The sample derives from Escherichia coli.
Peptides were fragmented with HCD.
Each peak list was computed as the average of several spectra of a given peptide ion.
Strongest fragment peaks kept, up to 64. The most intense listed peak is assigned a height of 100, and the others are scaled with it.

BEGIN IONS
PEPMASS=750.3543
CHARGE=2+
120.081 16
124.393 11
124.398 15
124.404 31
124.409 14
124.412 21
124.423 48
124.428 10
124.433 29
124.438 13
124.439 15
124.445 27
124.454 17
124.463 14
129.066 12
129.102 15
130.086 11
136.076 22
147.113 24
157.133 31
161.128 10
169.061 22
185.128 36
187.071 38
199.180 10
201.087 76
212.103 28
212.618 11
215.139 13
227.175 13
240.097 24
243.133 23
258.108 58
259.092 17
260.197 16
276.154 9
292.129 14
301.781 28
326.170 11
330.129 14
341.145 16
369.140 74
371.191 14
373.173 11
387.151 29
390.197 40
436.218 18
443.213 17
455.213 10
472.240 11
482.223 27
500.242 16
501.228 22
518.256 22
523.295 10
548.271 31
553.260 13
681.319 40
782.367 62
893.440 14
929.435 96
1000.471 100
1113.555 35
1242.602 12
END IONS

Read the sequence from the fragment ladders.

With m/z 750.3543 and charge 2+, the precursor has a neutral mass of 1498.694 Da.

y ladder as read from the C-terminus, with water plus a proton (19.018) as the base:
y1 147.113: +128.095 = K
y2 276.154: +129.041 = maybe E
y3 390.197: +114.043 = N
y4 518.256: +128.059 = Q
y5 681.319: +163.063 = Y
y6 782.367: +101.048 = T
y7 929.435: +147.068 = F
y8 1000.471: +71.036 = A
y9 1113.555: +113.084 = L/I
y10 1242.602: +129.047 = E
MH+ exceeds the last y ion by 257.10, corresponding to perhaps A + W, or E + Q (order unknown)

b series, N-terminal end first, starting from the mass of a proton (1.007):
b? 187.071: +186.064 = perhaps W, or A + D, or E + G (order unknown)
b? 258.108: +71.037 = A
b? 387.151: +129.043 = E

That gives {186.064}AELAFTYQN{129.041}K; these steps do not settle the rest. L = Leu or Ile.

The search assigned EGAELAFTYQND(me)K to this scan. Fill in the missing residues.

186.064 = EG (calculated 186.064)
129.041 = D(me) (calculated 129.043)
Whole peptide: calculated 1498.694 Da, measured 1498.694.

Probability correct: 0.99
Peak labels:
120.08,imm F
129.07,int GA
129.10,y1-H2O
130.09,y1-NH3
136.08,imm Y
147.11,y1
157.13,int LA-CO
169.06,b2-H2O
185.13,int LA
187.07,b2
201.09,int AE
215.14,int EL-CO
240.10,b3-H2O
243.13,int EL
258.11,b3
276.15,y2
292.13,int YQ
369.14,b4-H2O
371.19,int GAEL
373.17,y3-NH3
387.15,b4
390.20,y3
482.22,b5-H2O
500.24,y4-H2O
501.23,y4-NH3
518.26,y4
548.27,y9-H2O^2
553.26,b6-H2O
681.32,y5
782.37,y6
929.44,y7
1000.47,y8
1113.56,y9
1242.60,y10